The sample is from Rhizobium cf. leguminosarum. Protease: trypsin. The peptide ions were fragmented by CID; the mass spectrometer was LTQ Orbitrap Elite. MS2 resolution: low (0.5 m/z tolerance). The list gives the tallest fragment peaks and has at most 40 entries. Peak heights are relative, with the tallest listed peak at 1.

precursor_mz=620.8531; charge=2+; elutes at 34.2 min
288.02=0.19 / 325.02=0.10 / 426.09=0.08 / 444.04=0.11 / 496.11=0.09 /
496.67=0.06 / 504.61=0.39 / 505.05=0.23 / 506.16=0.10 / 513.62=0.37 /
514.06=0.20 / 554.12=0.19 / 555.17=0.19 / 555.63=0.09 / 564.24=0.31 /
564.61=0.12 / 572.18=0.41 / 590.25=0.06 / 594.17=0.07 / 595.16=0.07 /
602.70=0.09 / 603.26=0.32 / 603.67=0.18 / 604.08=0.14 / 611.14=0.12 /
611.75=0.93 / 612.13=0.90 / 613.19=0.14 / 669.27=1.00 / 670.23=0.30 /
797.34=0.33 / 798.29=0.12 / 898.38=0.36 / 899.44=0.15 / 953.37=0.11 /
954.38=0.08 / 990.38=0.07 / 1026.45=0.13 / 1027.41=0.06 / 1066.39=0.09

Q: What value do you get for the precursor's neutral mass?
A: The expression (m/z − 1.00728) × 2 evaluates to 1239.692 Da.

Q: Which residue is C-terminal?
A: Arginine, symbol R.

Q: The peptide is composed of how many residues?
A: Length: 11 residues.

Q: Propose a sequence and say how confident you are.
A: ITQTQGPNILR
Match confidence: 0.99

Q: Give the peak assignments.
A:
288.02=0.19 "y2+" / 325.02=0.10 "b3-H2O+" / 426.09=0.08 "b4-H2O+" / 444.04=0.11 "b4+" / 496.11=0.09 "unassigned" /
496.67=0.06 "unassigned" / 504.61=0.39 "unassigned" / 505.05=0.23 "unassigned" / 506.16=0.10 "unassigned" / 513.62=0.37 "y9++" /
514.06=0.20 "unassigned" / 554.12=0.19 "b5-H2O+" / 555.17=0.19 "b5-NH3+" / 555.63=0.09 "unassigned" / 564.24=0.31 "y10++" /
564.61=0.12 "unassigned" / 572.18=0.41 "b5+" / 590.25=0.06 "unassigned" / 594.17=0.07 "y5-H2O+" / 595.16=0.07 "unassigned" /
602.70=0.09 "unassigned" / 603.26=0.32 "unassigned" / 603.67=0.18 "unassigned" / 604.08=0.14 "unassigned" / 611.14=0.12 "b6-H2O+" /
611.75=0.93 "precursor-H2O++" / 612.13=0.90 "unassigned" / 613.19=0.14 "unassigned" / 669.27=1.00 "y6+" / 670.23=0.30 "y6+ 13C" /
797.34=0.33 "y7+" / 798.29=0.12 "y7+ 13C" / 898.38=0.36 "y8+" / 899.44=0.15 "y8+ 13C" / 953.37=0.11 "b9+" /
954.38=0.08 "b9+ 13C" / 990.38=0.07 "unassigned" / 1026.45=0.13 "y9+" / 1027.41=0.06 "y9+ 13C" / 1066.39=0.09 "b10+"

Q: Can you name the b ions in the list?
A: b4, b5, b9 and b10.

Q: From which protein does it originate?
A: CobW/HypB/UreG, nucleotide-binding domain family protein (DLJ82_2366, A0A2Z4YH96, Rhizobium leguminosarum), residues 296 to 306; number of other genes with the same peptide: 15.